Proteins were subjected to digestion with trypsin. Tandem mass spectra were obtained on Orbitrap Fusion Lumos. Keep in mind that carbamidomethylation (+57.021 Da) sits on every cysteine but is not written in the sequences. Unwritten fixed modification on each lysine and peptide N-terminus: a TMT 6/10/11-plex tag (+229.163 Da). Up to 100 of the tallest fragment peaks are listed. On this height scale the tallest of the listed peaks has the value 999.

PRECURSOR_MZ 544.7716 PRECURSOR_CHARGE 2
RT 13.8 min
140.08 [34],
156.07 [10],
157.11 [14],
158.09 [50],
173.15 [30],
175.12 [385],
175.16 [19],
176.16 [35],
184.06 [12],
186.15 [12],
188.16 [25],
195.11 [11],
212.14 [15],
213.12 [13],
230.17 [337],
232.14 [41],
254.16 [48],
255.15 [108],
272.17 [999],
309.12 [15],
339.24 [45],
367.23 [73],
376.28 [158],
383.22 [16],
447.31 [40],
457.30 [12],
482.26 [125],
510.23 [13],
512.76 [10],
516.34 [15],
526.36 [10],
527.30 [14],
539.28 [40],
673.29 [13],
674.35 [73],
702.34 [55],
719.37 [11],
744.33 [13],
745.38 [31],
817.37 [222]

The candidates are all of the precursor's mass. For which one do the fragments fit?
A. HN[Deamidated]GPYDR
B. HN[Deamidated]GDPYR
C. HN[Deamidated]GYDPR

Candidate C.

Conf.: very high
Peak labels: y1-H2O = 157.11, y1-NH3 = 158.09, y1 = 175.12, whole tag = 230.17, y2-H2O = 254.16, y2-NH3 = 255.15, y2 = 272.17, a1 = 339.24, b1 = 367.23, b2 = 482.26, b3 = 539.28, a4 = 674.35, b4 = 702.34, b5 = 817.37